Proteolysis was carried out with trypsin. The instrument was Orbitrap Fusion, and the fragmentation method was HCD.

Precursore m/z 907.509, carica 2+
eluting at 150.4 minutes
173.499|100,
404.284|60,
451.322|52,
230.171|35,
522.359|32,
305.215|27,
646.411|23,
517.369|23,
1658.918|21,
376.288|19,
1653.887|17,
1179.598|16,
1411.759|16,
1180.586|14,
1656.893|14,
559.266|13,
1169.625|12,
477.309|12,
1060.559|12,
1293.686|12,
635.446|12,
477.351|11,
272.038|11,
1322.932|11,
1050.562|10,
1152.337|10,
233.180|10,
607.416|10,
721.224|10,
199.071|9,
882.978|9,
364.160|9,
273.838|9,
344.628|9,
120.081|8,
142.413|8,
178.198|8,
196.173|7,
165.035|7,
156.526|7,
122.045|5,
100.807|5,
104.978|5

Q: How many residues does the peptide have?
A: Its length is 11 residues.

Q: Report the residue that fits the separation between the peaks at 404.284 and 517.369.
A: It works out to 113.085, which fits leucine or isoleucine (L/I) (residue mass 113.084).

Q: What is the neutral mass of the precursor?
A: 1813.003 Da, where the mass equals 2 times (m/z − 1.00728).

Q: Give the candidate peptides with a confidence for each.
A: [+304.2071]-VIEGSEMELAK[+304.2071] - highly likely

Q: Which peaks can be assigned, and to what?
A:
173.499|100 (?),
404.284|60 (b1),
451.322|52 (y1),
230.171|35 (?),
522.359|32 (y2),
305.215|27 (cleaved tag),
646.411|23 (b3),
517.369|23 (b2),
1658.918|21 (?),
376.288|19 (a1),
1653.887|17 (?),
1179.598|16 (b8),
1411.759|16 (?),
1180.586|14 (?),
1656.893|14 (?),
559.266|13 (?),
1169.625|12 (?),
477.309|12 (?),
1060.559|12 (?),
1293.686|12 (?),
635.446|12 (y3),
477.351|11 (?),
272.038|11 (?),
1322.932|11 (?),
1050.562|10 (?),
1152.337|10 (?),
233.180|10 (?),
607.416|10 (?),
721.224|10 (?),
199.071|9 (?),
882.978|9 (?),
364.160|9 (?),
273.838|9 (?),
344.628|9 (?),
120.081|8 (?),
142.413|8 (?),
178.198|8 (?),
196.173|7 (?),
165.035|7 (?),
156.526|7 (?),
122.045|5 (?),
100.807|5 (?),
104.978|5 (?)

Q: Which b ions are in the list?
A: b1, b2, b3 and b8.

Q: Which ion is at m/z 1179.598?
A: m/z 1179.598 is assigned as b8, that is, the first 8 residues (VIEGSEME), charge 1+.

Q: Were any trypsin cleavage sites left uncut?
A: There are none.

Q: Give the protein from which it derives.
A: Nuclear mitotic apparatus protein 1 (Numa1, E9Q7G0), residues 87 to 97.